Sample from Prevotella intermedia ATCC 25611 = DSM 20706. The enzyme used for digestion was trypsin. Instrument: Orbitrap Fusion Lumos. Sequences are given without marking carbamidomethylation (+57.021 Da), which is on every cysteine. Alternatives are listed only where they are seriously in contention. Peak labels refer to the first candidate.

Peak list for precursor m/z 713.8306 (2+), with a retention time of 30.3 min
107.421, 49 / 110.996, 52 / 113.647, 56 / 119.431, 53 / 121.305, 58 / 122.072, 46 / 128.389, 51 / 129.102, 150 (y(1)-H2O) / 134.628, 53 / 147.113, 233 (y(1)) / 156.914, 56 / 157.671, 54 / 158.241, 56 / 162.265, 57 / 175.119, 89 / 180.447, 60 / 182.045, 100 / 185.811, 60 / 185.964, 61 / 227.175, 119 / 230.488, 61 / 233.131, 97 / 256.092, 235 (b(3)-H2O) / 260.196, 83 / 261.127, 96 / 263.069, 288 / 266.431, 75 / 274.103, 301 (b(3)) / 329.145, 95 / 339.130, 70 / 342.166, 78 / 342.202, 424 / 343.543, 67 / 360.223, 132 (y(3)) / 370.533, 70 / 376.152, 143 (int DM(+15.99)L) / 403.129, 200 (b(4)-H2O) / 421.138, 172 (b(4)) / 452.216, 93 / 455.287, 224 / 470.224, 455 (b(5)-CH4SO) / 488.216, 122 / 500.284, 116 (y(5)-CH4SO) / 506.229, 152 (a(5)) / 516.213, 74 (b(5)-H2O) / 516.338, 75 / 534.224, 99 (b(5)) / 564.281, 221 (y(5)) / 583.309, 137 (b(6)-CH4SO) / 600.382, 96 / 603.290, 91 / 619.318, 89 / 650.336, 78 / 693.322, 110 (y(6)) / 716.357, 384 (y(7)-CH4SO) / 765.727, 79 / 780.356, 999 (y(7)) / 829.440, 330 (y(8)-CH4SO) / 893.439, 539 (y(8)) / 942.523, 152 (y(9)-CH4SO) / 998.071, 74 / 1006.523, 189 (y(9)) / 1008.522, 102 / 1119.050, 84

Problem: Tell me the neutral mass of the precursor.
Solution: 1425.647 Da [(m/z − 1.00728) × 2].

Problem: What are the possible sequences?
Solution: GTDM(+15.99)LLSEGM(+15.99)NVK
Certainty: almost certain
Competing matches: none close

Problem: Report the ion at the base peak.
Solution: m/z 780.356 is due to y(7), that is, the last 7 residues (SEGMNVK), charge 1+.

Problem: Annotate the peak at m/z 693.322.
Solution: Assignment for m/z 693.322: y(6), i.e. the last 6 residues (EGMNVK), charge 1+.

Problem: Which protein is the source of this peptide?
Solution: DNA primase (dnaG, A0AAD1BIS9), residues 328 to 340.